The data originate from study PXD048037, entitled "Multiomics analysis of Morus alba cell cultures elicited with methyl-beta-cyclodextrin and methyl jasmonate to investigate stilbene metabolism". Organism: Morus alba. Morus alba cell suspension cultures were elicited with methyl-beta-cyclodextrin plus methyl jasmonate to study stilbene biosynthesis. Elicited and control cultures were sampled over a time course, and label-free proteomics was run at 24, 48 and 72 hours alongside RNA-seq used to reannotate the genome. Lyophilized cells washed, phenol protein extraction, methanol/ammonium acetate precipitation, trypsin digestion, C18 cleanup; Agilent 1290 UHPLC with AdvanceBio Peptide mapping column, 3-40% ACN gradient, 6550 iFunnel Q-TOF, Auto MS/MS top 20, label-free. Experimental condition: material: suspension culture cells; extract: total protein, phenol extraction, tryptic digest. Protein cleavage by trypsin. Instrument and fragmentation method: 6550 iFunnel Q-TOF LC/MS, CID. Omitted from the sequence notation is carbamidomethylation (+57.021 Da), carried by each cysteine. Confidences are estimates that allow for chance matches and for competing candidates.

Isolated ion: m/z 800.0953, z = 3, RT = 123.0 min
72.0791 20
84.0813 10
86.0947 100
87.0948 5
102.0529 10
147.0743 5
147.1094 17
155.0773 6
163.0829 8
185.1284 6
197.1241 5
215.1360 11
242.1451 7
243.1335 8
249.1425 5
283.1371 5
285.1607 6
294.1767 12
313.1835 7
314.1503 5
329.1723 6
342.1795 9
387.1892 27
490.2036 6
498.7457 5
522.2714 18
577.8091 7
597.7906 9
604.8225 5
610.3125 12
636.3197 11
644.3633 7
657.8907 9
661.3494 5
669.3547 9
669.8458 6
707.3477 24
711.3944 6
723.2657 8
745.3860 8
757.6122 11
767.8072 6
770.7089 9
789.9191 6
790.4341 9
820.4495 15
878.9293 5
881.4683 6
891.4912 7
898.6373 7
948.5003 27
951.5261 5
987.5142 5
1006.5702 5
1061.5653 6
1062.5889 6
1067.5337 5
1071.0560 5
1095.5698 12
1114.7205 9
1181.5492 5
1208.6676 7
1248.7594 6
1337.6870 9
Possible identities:
1. SGLEPGNLLDVLELGAIANPMFK - confident
Molecular formula: C108H176N26O33S
Calculated monoisotopic mass: 2397.2614 Da
Share of listed intensity explained: 52%
Backbone bonds with an ion: 13 of 22
From protein: Putative oxidoreductase (L484_027144, W9S144)
Residues whose order the peaks leave open: S1-L3, P5-L9, D10-V11, P20-M21, F22-K23
Peak assignments: 72.08 [immonium V], 84.08 [immonium K-NH3], 86.09 [immonium L/I], 185.13 [internal AI], 243.13 [internal LE], 283.14 [internal ANP], 294.18 [y(2)], 387.19 [b(4)], 522.27 [y(4)], 636.32 [y(5)], 707.35 [y(6)], 820.45 [y(7)], 881.47 [b(9)], 891.49 [y(8)], 948.50 [y(9)], 1061.57 [y(10)], 1071.06 [y(20)^2], 1095.57 [b(11)], 1208.67 [b(12)], 1337.69 [b(13)]